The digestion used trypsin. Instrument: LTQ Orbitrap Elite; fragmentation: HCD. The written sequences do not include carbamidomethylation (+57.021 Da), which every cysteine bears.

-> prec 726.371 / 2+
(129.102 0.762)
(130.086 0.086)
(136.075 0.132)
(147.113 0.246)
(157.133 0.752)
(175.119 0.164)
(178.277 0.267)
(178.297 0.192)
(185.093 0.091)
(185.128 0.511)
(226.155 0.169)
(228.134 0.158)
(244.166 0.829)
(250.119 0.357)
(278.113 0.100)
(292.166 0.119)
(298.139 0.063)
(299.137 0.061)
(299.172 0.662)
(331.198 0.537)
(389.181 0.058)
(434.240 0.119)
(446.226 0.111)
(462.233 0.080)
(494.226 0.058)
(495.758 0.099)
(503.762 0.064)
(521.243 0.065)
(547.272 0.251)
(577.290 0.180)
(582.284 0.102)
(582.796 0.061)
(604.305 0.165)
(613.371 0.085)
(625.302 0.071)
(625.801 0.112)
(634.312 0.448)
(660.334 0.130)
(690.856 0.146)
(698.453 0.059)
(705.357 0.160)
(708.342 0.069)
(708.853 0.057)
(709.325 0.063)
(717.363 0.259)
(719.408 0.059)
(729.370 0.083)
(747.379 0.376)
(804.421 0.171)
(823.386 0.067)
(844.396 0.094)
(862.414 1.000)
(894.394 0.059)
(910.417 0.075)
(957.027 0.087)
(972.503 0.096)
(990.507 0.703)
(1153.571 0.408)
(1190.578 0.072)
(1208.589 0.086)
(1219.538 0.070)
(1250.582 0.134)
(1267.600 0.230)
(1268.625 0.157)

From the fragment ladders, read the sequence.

Precursor m/z 726.371, charge 2+, neutral mass 1450.727 Da.

From a start of water plus a proton (19.018), the y ions read from the C-terminal end:
y1 147.113: +128.095 = K
y2 244.166: +97.053 = P
y3 331.198: +87.032 = S
y4 446.226: +115.028 = D
y5 547.272: +101.046 = T
y7 747.379: +200.107 = a gap that fits L/I + S, or T + V (order open)
y8 862.414: +115.035 = D
y9 990.507: +128.093 = K
y10 1153.571: +163.064 = Y
Intact peptide (MH+) less the final y ion: 298.16 = a gap of unknown composition

The b ladder begins at 1.007 (a proton) and is read from the N-terminus:
b2 185.128: +184.121 = a gap that fits A + L/I (order open)
b3 299.172: +114.044 = N
b4 462.233: +163.061 = Y
b6 705.357: +243.124 = a gap that fits D + K, or R + S (order open)
b 1208.589: +503.232 = a gap of unknown composition
From the final b ion to the full peptide (MH+, water subtracted): 225.14 = a gap that fits K + P (order open)

So far the sequence reads <gap 184.121>NYKD<gap 200.107>TDSPK, with masses in place of the unread parts.

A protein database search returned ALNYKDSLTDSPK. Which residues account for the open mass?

184.121 Da is AL, whose residues add up to 184.121.
200.107 Da is SL, whose residues add up to 200.116.
Total: 1450.730 Da calculated, 1450.727 Da from the precursor.

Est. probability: 0.99
Labelled peaks:
147.113 → y1
244.166 → y2
331.198 → y3
446.226 → y4
547.272 → y5
747.379 → y7
862.414 → y8
990.507 → y9
495.758 → y9 2+
1153.571 → y10
577.290 → y10 2+
634.312 → y11 2+
690.856 → y12 2+
185.128 → b2
299.172 → b3
462.233 → b4
705.357 → b6
503.762 → b9 2+
1208.589 → b11
129.102 → y1-H2O
130.086 → y1-NH3
226.155 → y2-H2O
729.370 → y7-H2O
844.396 → y8-H2O
972.503 → y9-H2O
1250.582 → y11-NH3
625.302 → y11-H2O 2+
625.801 → y11-NH3 2+
1190.578 → b11-H2O
157.133 → a2
434.240 → a4
717.363 → prec-H2O 2+
185.093 → SP internal
228.134 → LN internal
250.119 → NY-CO internal
278.113 → NY internal
292.166 → YK internal
494.226 → YKDS internal
136.075 → imm. Y